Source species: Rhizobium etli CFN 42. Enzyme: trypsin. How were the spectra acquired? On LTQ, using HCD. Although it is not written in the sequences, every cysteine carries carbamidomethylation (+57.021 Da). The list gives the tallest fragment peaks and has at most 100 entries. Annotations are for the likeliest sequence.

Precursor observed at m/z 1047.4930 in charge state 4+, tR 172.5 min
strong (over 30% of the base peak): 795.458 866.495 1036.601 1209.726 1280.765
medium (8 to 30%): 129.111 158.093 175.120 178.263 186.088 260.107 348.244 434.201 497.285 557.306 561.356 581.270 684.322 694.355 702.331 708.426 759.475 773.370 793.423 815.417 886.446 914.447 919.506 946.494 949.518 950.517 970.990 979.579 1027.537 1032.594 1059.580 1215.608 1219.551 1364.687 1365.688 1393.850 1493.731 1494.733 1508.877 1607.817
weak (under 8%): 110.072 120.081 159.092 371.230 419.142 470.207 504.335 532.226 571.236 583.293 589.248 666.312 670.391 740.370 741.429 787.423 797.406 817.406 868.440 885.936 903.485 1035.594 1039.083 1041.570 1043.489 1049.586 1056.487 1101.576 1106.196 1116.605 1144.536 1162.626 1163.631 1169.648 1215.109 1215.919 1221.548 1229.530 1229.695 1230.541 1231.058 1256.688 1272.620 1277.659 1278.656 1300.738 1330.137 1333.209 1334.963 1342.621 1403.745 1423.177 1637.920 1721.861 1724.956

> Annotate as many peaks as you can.
175.120: y1, 759.475: y7, 919.506: y8, 1032.594: y9, 1169.648: y10, 1256.688: y11, 1403.745: y12, 817.406: y14(2+), 885.936: y15(2+), 914.447: y16(2+), 970.990: y17(2+), 1027.537: y18(2+), 1215.109: y22(2+), 1272.620: y23(2+), 1330.137: y24(2+), 1423.177: y25(2+), 186.088: b2, 1229.530: b11, 1342.621: b12, 158.093: a2, 110.072: imm H, 120.081: imm F, 159.092: imm W, 1215.608: y22(2+) iso1, 1230.541: b11 iso1

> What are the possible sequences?
NANGWTIDHGYIWDDGGNFLLGHDDFSHLCGTSLIIR
Est. probability: 99%
Other candidates: none

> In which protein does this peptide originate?
Galactosyltransferase protein (pssJ, Q2K5A4), residues 130 to 166.